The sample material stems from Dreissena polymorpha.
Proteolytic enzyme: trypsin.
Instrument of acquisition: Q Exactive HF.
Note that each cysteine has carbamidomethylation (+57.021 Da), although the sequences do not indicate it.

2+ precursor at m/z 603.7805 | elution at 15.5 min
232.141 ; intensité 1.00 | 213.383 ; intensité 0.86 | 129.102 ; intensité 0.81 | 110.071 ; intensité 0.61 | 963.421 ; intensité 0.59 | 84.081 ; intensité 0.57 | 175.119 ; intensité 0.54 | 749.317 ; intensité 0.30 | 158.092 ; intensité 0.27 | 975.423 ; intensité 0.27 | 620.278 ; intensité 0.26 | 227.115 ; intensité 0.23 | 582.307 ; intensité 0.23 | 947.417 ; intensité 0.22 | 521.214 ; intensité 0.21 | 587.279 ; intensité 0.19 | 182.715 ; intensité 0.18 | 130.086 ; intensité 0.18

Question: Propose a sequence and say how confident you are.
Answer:
#1 SRDVEVCEGR: firm, 99%

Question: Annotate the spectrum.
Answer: y1 (175.119), y2 (232.141), y4 (521.214), y5 (620.278), y8 (963.421), b5 (587.279), b8 (975.423), y1-NH3 (158.092), b2-NH3 (227.115)

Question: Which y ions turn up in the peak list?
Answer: y1, y2, y4, y5 and y8.

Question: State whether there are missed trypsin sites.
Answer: Missed sites: 1, after R2.

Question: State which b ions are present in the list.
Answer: b5 and b8.